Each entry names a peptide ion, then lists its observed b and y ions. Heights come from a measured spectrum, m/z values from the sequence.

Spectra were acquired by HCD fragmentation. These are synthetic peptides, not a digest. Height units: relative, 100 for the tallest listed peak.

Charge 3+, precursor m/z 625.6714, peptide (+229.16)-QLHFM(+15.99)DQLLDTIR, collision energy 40
120.0811;45 (imm F)
175.1190;32 (y1)
288.2030;6 (y2)
304.6895;58 (b3^2)
358.2288;71 (b1)
378.2237;19 (b4^2)
389.2507;50 (y3)
451.7414;8 (b5^2)
471.3128;100 (b2)
504.2776;17 (y4)
509.2549;14 (b6^2)
573.2842;8 (b7^2)
608.3718;52 (b3)
617.3617;26 (y5)
629.8262;1 (b8^2)
730.4457;19 (y6)
755.4402;6 (b4)
858.5043;17 (y7)
973.5313;17 (y8)
1017.5025;1 (b6)

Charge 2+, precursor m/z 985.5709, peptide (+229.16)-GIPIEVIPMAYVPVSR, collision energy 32
175.1190;6 (y1)
262.1510;1 (y2)
287.1917;25 (b1)
361.2194;1 (y3)
400.2757;100 (b2)
458.2722;13 (y4)
497.3285;3 (b3)
557.3406;3 (y5)
610.4125;8 (b4)
720.4039;3 (y6)
739.4551;18 (b5)
785.9367;1 (y14^2)
791.4410;3 (y7)
838.5236;22 (b6)
922.4815;1 (y8)
951.6076;31 (b7)
1019.5342;48 (y9)
1132.6183;15 (y10)
1179.7009;1 (b9)
1231.6868;12 (y11)
1250.7380;3 (b10)
1360.7294;11 (y12)
1413.8013;3 (b11)
1473.8134;5 (y13)
1512.8698;6 (b12)
1570.8662;97 (y14)
1683.9502;1 (y15)
1796.0229;2 (b15)

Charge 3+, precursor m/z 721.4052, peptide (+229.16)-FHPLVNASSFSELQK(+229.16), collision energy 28
252.6708;4 (y2^2)
257.6524;1 (b2^2)
306.1788;6 (b3^2)
309.2128;8 (y3^2)
362.7208;31 (b4^2)
376.2757;69 (y1)
377.2386;2 (b1)
412.2550;39 (b5^2)
417.2502;2 (y5^2)
469.2765;63 (b6^2)
504.3343;100 (y2)
504.7950;75 (b7^2)
514.2975;42 (b2)
548.3110;31 (b8^2)
591.8271;19 (b9^2)
611.3503;1 (b3)
613.3349;1 (y9^2)
617.4184;58 (y3)
665.3613;8 (b10^2)
670.3564;2 (y10^2)
708.8773;20 (b11^2)
724.4344;14 (b4)
746.4610;31 (y4)
773.3986;32 (b12^2)
823.5027;14 (b5)
824.9590;2 (y13^2)
829.9406;12 (b13^2)
833.4930;49 (y5)
893.9699;6 (b14^2)
937.5457;5 (b6)
980.5614;13 (y6)
1008.5828;4 (b7)
1067.5934;12 (y7)
1095.6149;3 (b8)
1154.6255;11 (y8)
1182.6469;2 (b9)
1225.6626;2 (y9)
1329.7153;2 (b10)
1339.7056;4 (y10)

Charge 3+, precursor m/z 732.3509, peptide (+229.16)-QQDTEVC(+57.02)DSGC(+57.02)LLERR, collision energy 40
166.1137;29 (y2^2)
175.1190;100 (y1)
331.2201;16 (y2)
343.7190;5 (y5^2)
358.2288;32 (b1)
460.2627;3 (y3)
486.2874;18 (b2)
495.7611;55 (y8^2)
553.2746;3 (y9^2)
573.3467;7 (y4)
601.3143;67 (b3)
682.8241;9 (y11^2)
702.3620;33 (b4)
797.8693;14 (y13^2)
831.4046;81 (b5)
903.4829;9 (y7)
930.4730;25 (b6)
990.5150;10 (y8)
1105.5419;5 (y9)
1205.5306;15 (b8)

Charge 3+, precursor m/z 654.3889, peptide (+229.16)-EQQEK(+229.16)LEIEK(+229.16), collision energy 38
359.2128;57 (b1)
376.2757;100 (y1)
487.2714;26 (b2)
505.3183;43 (y2)
551.3188;46 (b5^2)
607.8609;37 (b6^2)
609.3971;40 (y6^2)
615.3300;20 (b3)
618.4024;54 (y3)
672.3822;91 (b7^2)
673.9184;17 (y7^2)
728.9242;26 (b8^2)
737.9477;17 (y8^2)
744.3726;26 (b4)
747.4450;37 (y4)
793.4455;31 (b9^2)
801.9770;26 (y9^2)
860.5291;23 (y5)
1101.6305;3 (b5)

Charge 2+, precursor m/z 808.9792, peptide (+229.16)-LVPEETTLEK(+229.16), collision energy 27
343.2543;41 (b1)
376.2757;15 (y1)
442.3227;100 (b2)
505.3183;7 (y2)
588.3215;4 (y8^2)
618.4024;4 (y3)
637.8557;5 (y9^2)
668.4180;3 (b4)
719.4501;4 (y4)
797.4606;5 (b5)
820.4977;7 (y5)
898.5083;1 (b6)
949.5403;4 (y6)
999.5560;2 (b7)
1078.5829;1 (y7)
1112.6400;2 (b8)
1175.6357;56 (y8)
1241.6826;4 (b9)
1274.7041;8 (y9)

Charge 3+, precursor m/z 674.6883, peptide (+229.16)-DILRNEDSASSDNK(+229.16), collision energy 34
345.1971;17 (b1)
364.2368;11 (b4^2)
376.2757;9 (y1)
421.2583;6 (b5^2)
458.2812;6 (b2)
485.7796;13 (b6^2)
490.3187;37 (y2)
543.2931;100 (b7^2)
571.3653;7 (b3)
586.8091;7 (b8^2)
605.3456;7 (y3)
622.3276;6 (b9^2)
665.8436;4 (b10^2)
692.3776;7 (y4)
766.8731;19 (b12^2)
779.4097;6 (y5)
823.8946;2 (b13^2)
839.4339;6 (y13^2)
850.4468;2 (y6)
937.4788;11 (y7)

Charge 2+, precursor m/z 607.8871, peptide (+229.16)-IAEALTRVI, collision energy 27
231.1703;9 (y2)
343.2543;51 (b1)
414.2914;15 (b2)
488.3191;7 (y4)
492.8056;100 (b7^2)
542.3398;59 (b8^2)
543.3340;46 (b3)
614.3711;22 (b4)
672.4403;45 (y6)
727.4551;25 (b5)
801.4828;12 (y7)
872.5200;58 (y8)

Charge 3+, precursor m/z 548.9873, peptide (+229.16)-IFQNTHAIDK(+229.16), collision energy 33
343.2543;10 (b1)
376.2757;46 (y1)
406.7450;34 (y5^2)
457.2689;5 (y6^2)
485.7690;81 (b6^2)
490.3227;14 (b2)
491.3027;66 (y2)
514.2903;2 (y7^2)
521.2876;64 (b7^2)
577.8296;9 (b8^2)
578.3196;8 (y8^2)
604.3867;93 (y3)
618.3813;21 (b3)
635.3431;10 (b9^2)
651.8538;7 (y9^2)
675.4238;100 (y4)
732.4242;27 (b4)
812.4828;12 (y5)
833.4719;53 (b5)
913.5305;1 (y6)

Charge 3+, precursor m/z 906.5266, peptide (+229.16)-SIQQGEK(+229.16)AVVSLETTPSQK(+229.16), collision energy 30
317.2022;8 (b1)
344.7132;10 (y4^2)
376.2757;22 (y1)
395.2370;2 (y5^2)
430.2863;8 (b2)
504.3343;15 (y2)
558.3448;8 (b3)
591.3663;5 (y3)
615.3663;15 (b7^2)
650.8849;31 (b8^2)
688.4191;100 (y4)
700.4191;67 (b9^2)
749.9533;70 (b10^2)
789.4668;26 (y5)
793.4693;41 (b11^2)
850.0114;28 (b12^2)
872.4675;10 (b6)
890.5145;40 (y6)
914.5327;70 (b13^2)
923.5562;13 (y13^2)
965.0565;38 (b14^2)
1015.5803;54 (b15^2)
1016.5881;18 (y15^2)
1019.5571;32 (y7)
1080.6174;9 (y16^2)
1132.6411;15 (y8)
1144.6467;11 (y17^2)
1171.6520;6 (b18^2)
1201.1887;5 (y18^2)
1219.6731;35 (y9)
1300.7626;4 (b8)
1318.7416;20 (y10)
1399.8309;3 (b9)
1417.8099;4 (y11)
1488.8470;3 (y12)
1498.8993;2 (b10)

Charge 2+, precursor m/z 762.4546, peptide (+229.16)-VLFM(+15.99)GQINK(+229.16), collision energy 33
329.2386;100 (b1)
376.2757;30 (y1)
442.3227;74 (b2)
468.2627;1 (y6^2)
490.3187;43 (y2)
589.3911;44 (b3)
598.3390;2 (y8^2)
603.4027;23 (y3)
731.4613;15 (y4)
736.4265;14 (b4)
788.4828;41 (y5)
793.4479;3 (b5)
921.5065;7 (b6)
935.5182;9 (y6)
1034.5906;6 (b7)
1082.5865;13 (y7)
1148.6335;4 (b8)
1195.6707;15 (y8)

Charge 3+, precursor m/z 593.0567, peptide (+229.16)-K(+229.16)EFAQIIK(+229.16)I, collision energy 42
132.1019;18 (y1)
294.2177;6 (b1^2)
358.7390;33 (b2^2)
432.2732;31 (b3^2)
467.7917;28 (b4^2)
489.3598;41 (y2)
531.8210;100 (b5^2)
588.3631;35 (b6^2)
602.4438;35 (y3)
644.9051;9 (b7^2)
715.5280;15 (y4)
716.4707;6 (b2)
843.5865;6 (y5)
863.5391;5 (b3)
914.6236;5 (y6)
934.5762;9 (b4)
1061.6920;4 (y7)
1062.6348;15 (b5)
1175.7189;6 (b6)
1190.7346;2 (y8)
1288.8030;2 (b7)

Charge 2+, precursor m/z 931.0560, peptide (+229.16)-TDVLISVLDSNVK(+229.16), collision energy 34
331.2179;16 (b1)
376.2757;73 (y1)
446.2448;100 (b2)
475.3441;22 (y2)
545.3132;61 (b3)
589.3871;13 (y3)
658.3973;88 (b4)
676.4191;88 (y4)
771.4814;68 (b5)
791.4460;26 (y5)
858.5134;31 (b6)
904.5301;35 (y6)
957.5818;18 (b7)
1003.5985;15 (y7)
1070.6659;15 (b8)
1090.6306;60 (y8)
1185.6929;38 (b9)
1203.7146;31 (y9)
1272.7249;4 (b10)
1316.7987;24 (y10)
1386.7678;9 (b11)
1415.8671;18 (y11)
1485.8362;8 (b12)
1530.8940;6 (y12)